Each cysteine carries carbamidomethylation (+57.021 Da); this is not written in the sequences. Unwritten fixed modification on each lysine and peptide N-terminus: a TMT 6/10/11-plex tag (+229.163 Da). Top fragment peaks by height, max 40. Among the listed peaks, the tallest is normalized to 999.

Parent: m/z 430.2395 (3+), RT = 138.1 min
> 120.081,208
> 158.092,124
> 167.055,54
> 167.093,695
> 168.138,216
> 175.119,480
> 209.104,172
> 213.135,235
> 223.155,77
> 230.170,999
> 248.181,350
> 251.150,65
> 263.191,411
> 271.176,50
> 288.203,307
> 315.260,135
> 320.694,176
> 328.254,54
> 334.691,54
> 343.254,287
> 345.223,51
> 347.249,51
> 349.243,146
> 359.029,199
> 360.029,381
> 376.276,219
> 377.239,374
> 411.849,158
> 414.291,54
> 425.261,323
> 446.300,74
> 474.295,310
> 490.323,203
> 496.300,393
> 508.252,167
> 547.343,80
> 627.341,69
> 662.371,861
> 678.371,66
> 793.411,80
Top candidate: FLGDMAHIR
Estimated confidence: secure
Close rivals: none
Modifications: only the fixed ones | Elemental formula: C55[13C]4H94N15[15N]O14S | Theoretical neutral mass: 1287.6961 Da | Share of listed intensity explained: 56% | Source protein: 5'-nucleotidase domain-containing protein 2 (NT5DC2, Q9H857) | Protein's organism: Homo sapiens | Order not shown by the fragments: none
Fragment ions:
mz,ion
120.081,immonium F
158.092,y1-17
175.119,y1
209.104,int AH
213.135,y3^2+
223.155,int HI-28
230.170,cleaved tag
251.150,int HI
271.176,y2-17
288.203,y2
349.243,a1
377.239,b1
425.261,y3
490.323,b2
496.300,y4
547.343,b3
627.341,y5
662.371,b4
793.411,b5

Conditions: organism=Homo sapiens. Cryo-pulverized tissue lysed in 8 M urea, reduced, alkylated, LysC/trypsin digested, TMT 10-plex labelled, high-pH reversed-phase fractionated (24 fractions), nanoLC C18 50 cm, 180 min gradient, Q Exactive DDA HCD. Recorded for this sample: material: lung tissue; clinical group: never-smoker lung adenocarcinoma without EGFR or ALK alteration; extract: tryptic peptides, high-pH reversed-phase fraction, global proteome; fraction: 15. The digesting enzyme was trypsin. Acquired on Q Exactive with HCD.